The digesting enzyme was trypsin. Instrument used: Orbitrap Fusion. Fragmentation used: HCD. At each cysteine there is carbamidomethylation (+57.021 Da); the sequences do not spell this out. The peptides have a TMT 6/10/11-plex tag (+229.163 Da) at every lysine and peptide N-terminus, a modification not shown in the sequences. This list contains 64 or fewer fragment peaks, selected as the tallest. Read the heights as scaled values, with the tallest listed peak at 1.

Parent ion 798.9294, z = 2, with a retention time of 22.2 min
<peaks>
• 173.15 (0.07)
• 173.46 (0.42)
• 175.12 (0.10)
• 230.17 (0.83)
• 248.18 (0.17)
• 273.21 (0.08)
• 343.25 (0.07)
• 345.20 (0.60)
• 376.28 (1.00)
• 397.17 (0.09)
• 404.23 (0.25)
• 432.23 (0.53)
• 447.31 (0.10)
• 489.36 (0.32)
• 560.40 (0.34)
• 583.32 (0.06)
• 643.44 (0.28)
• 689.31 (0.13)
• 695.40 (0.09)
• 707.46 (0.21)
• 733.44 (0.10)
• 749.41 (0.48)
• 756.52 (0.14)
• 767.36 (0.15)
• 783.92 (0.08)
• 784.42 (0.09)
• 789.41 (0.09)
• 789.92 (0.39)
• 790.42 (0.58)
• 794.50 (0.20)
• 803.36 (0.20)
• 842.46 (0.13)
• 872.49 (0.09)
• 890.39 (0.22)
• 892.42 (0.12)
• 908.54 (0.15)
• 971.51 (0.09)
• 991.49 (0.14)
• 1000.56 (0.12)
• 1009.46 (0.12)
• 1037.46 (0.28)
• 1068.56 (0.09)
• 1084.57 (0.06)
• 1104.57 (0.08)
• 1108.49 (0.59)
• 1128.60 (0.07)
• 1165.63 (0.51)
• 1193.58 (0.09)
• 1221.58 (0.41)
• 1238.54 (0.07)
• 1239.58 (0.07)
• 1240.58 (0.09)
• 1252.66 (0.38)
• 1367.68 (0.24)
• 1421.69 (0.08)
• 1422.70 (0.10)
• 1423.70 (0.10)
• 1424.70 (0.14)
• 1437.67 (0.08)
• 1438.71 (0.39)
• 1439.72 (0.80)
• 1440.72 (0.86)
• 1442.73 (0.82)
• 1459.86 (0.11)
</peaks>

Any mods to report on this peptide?
No, there is none to report.

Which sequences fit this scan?
1) DSPCNSFAIK (prob. 0.99)

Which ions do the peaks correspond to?
m/z 230.17: cleaved tag
m/z 345.20: b1
m/z 376.28: y1
m/z 404.23: a2
m/z 432.23: b2
m/z 489.36: y2
m/z 560.40: y3
m/z 583.32: y8^2
m/z 689.31: b4
m/z 707.46: y4
m/z 789.92: p-18^2
m/z 790.42: p-17^2
m/z 794.50: y5
m/z 803.36: b5
m/z 890.39: b6
m/z 908.54: y6
m/z 1009.46: a7
m/z 1037.46: b7
m/z 1068.56: y7
m/z 1108.49: b8
m/z 1165.63: y8
m/z 1193.58: a9
m/z 1221.58: b9
m/z 1252.66: y9